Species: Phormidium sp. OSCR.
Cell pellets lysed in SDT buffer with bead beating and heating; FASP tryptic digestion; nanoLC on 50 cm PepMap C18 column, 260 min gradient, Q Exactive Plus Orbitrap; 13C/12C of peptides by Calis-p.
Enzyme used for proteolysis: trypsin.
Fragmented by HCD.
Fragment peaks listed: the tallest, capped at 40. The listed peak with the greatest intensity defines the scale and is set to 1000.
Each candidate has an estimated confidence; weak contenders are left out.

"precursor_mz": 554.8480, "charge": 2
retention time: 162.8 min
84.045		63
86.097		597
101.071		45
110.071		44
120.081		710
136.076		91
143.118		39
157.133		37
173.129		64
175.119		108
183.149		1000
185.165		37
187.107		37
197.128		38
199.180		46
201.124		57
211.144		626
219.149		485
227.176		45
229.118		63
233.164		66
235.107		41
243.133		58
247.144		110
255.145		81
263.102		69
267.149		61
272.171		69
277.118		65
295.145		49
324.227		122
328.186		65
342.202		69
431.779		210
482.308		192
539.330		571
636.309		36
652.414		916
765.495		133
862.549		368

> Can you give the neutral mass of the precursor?
In daltons, 1107.681, from (m/z − 1.00728) × 2.

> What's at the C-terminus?
Arginine, written R.

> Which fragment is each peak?
175.119 (y(1)), 272.171 (y(2)), 482.308 (y(4)), 539.330 (y(5)), 652.414 (y(6)), 765.495 (y(7)), 862.549 (y(8)), 431.779 (y(8)²⁺), 247.144 (b(2)), 255.145 (y(2)-NH3), 219.149 (a(2)), 183.149 (internal PI-CO), 197.128 (internal VP), 199.180 (internal IL-CO), 211.144 (internal PI), 227.176 (internal IL), 324.227 (internal PIL), 86.097 (imm. L/I), 120.081 (imm. F)

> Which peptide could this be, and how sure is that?
FVPILGPIPR 0.99

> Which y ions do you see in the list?
y1, y2, y4, y5, y6, y7 and y8.